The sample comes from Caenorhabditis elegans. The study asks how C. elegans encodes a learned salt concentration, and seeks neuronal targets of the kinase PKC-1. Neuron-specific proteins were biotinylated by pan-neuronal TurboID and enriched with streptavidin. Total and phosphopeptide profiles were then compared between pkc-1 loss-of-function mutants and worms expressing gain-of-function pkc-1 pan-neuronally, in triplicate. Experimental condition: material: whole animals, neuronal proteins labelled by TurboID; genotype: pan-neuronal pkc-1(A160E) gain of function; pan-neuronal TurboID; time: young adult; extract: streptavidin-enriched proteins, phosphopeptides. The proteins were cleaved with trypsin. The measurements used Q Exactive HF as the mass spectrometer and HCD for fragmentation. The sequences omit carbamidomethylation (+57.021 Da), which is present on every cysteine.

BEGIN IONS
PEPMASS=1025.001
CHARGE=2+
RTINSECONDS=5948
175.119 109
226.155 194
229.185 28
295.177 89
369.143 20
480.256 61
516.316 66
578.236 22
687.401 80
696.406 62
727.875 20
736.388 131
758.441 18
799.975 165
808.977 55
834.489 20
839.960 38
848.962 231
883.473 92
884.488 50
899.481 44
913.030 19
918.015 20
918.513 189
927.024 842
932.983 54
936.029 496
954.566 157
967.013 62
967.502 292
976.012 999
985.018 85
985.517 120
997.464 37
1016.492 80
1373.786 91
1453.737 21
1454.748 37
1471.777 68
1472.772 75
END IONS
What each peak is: y1 = 175.119; internal-PK = 226.155; b5-H3PO4 = 480.256; y4 = 516.316; b5 = 578.236; y12-H3PO4++ = 687.401; y12-NH3++ = 727.875; y12++ = 736.388; y6 = 758.441; y14-H3PO4++ = 799.975; y14-H2O++ = 839.960; y14++ = 848.962; y15-H3PO4++ = 883.473; y8 = 954.566; prec-H3PO4++ = 976.012; b9-H3PO4 = 997.464; prec-NH3++ = 1016.492; y12-H3PO4 = 1373.786; y12-NH3 = 1454.748; y12 = 1471.777; y12 iso1 = 1472.772
Peptide call: NAS(ph)PKPPRS(ph)PVLEVLER
Certainty: strong, 90%
Modifications: phosphorylation on S3 and phosphorylation on S9
Elemental formula: C83H143N25O31P2
Theoretical neutral mass: 2047.9857 Da
Share of listed intensity explained: 52%
Backbone bonds with an ion: 6 of 16
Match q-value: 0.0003
Taxon: Caenorhabditis elegans